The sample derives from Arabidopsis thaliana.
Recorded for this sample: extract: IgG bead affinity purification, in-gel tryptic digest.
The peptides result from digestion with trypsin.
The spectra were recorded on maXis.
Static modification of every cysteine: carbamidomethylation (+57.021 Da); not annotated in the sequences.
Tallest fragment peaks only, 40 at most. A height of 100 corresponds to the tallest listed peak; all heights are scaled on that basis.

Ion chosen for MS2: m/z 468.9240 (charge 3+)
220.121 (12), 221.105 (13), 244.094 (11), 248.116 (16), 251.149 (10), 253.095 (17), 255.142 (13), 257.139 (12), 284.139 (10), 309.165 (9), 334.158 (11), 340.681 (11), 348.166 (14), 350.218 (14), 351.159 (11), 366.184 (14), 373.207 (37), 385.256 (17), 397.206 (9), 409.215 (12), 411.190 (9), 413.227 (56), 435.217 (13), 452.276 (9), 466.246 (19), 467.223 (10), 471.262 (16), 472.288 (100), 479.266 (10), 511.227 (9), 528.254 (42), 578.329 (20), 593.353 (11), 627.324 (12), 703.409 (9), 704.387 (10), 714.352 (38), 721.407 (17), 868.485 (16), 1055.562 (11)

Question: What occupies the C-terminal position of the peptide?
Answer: Arginine (R)

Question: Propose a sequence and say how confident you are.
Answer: LVHDLLSVDHTR - confident, 99%

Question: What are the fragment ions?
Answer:
b3 350.218
y3 413.227
int(HDLL) 479.266
y4-NH3 511.227
y4 528.254
b5 578.329
y5 627.324
y6 714.352
y9 1055.562

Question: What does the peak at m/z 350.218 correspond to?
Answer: m/z 350.218 represents b3, namely the first 3 residues (LVH), charge 1+.

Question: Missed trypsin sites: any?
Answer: It has none.

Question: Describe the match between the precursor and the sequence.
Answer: The error is -1.4 ppm relative to the theoretical m/z of 468.9246.